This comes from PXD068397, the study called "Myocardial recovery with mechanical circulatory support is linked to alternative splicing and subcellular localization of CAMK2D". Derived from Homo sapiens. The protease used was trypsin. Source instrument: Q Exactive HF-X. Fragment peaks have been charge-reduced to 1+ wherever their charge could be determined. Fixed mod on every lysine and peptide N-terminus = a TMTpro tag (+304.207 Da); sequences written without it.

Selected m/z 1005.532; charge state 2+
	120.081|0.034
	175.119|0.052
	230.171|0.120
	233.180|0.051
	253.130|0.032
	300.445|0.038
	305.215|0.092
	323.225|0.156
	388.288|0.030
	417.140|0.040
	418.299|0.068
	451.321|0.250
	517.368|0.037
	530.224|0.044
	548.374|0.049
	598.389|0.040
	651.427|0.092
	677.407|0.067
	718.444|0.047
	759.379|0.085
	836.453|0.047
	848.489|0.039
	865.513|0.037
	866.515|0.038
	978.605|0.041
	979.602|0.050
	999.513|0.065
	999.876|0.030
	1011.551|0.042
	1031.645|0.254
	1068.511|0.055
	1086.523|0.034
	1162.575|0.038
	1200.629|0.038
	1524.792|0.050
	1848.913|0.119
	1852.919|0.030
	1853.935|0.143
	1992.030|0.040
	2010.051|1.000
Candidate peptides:
- TEMGLYYSYFK | almost certain, 99%
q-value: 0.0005
Matched peaks:
	120.081|0.034 imm F
	175.119|0.052 ?
	230.171|0.120 ?
	233.180|0.051 ?
	253.130|0.032 ?
	300.445|0.038 ?
	305.215|0.092 tag ion
	323.225|0.156 ?
	388.288|0.030 ?
	417.140|0.040 ?
	418.299|0.068 ?
	451.321|0.250 y1
	517.368|0.037 ?
	530.224|0.044 ?
	548.374|0.049 ?
	598.389|0.040 y2
	651.427|0.092 ?
	677.407|0.067 ?
	718.444|0.047 ?
	759.379|0.085 ?
	836.453|0.047 b5
	848.489|0.039 y4
	865.513|0.037 ?
	866.515|0.038 ?
	978.605|0.041 ?
	979.602|0.050 ?
	999.513|0.065 b6
	999.876|0.030 ?
	1011.551|0.042 y5
	1031.645|0.254 ?
	1068.511|0.055 ?
	1086.523|0.034 ?
	1162.575|0.038 b7
	1200.629|0.038 ?
	1524.792|0.050 ?
	1848.913|0.119 ?
	1852.919|0.030 ?
	1853.935|0.143 ?
	1992.030|0.040 ?
	2010.051|1.000 prec